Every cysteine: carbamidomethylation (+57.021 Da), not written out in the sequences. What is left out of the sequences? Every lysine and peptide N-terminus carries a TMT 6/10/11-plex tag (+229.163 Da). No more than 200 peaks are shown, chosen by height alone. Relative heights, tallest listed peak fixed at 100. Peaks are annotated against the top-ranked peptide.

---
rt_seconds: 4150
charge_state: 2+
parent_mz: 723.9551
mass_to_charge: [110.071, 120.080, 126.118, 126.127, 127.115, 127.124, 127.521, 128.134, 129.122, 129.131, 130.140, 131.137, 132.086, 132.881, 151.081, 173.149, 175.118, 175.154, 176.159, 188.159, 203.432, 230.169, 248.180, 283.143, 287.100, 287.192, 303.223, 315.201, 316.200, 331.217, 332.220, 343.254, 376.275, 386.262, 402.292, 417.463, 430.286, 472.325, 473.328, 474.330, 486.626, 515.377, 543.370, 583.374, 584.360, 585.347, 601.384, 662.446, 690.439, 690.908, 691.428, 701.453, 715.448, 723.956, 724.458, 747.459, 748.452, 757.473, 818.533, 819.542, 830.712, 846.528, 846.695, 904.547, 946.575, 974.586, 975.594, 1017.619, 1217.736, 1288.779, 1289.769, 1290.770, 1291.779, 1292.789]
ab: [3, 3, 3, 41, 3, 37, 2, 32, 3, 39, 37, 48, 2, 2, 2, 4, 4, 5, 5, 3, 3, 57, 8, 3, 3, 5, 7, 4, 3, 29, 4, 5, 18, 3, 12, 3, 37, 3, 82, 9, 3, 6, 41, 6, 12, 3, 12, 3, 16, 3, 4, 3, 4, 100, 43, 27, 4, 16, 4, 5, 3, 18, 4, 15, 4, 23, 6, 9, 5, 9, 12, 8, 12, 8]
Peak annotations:
376.275 y1 +K
473.328 y2 +P
601.384 y3 +Q
757.473 y5 +GV
904.547 y6 +F
1017.619 y7 +L
331.217 b1 +T
430.286 b2 +V
543.370 b3 +L
690.439 b4 +F
747.459 b5 +G
846.528 b6 +V
974.586 b7 +Q
583.374 y3-18
584.360 y3-17
303.223 a1
402.292 a2
515.377 a3
662.446 a4
818.533 a6
715.448 prec-17(2+)
723.956 prec(2+)
120.080 immonium F
230.169 cleaved tag
126.118 tag reporter
126.127 tag reporter
127.124 tag reporter
128.134 tag reporter
129.131 tag reporter
130.140 tag reporter
131.137 tag reporter
332.220 b1+i
474.330 y2+i
724.458 prec(2+)+i
975.594 b7+i
Matches: {"TVLFGVQPK": "99%"}
Formula: C63[13C]8H117N13[15N]2O16; Calculated mass: 1445.9012 Da; Error: -3.8 ppm; Explained intensity: 83%; Bonds covered: 8 of 8; Measured neutral mass: 1445.896 Da; Residues whose order the peaks leave open: none

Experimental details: The study's record names Homo sapiens and Mus musculus. Recorded for this sample: method: TMT isobaric labelling, high pH reversed-phase fractionation, nanoLC-MS/MS DDA; fraction: fraction 7. Protein digestion was performed with trypsin. Fragmentation method: HCD.